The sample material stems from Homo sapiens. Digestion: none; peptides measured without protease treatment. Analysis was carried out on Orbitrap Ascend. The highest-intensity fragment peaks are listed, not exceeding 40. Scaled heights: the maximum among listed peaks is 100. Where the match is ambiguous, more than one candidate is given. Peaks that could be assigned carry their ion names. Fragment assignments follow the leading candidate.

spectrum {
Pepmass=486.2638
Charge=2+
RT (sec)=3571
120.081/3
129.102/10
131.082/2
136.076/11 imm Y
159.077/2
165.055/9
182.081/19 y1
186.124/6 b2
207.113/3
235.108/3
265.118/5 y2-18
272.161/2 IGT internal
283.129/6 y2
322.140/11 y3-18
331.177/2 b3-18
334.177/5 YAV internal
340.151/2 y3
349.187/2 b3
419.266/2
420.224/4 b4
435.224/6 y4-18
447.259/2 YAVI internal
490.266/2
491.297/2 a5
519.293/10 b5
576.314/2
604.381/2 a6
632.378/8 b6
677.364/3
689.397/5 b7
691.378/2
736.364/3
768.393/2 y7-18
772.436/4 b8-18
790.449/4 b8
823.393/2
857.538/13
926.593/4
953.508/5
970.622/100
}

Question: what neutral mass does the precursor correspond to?
970.513 Da, calculated as (m/z − 1.00728) × 2.

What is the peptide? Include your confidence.
GKYAVIGTY
Estimated confidence: confident, 99%
Next best: none in contention

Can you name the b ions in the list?
b2, b3, b4, b5, b6, b7 and b8.

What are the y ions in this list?
y1, y2 and y3.

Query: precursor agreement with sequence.
A theoretical m/z of 486.2635 puts the error at +0.7 ppm.

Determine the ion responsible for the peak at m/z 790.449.
The m/z 790.449 peak is b8, meaning the first 8 residues (GKYAVIGT), charge 1+.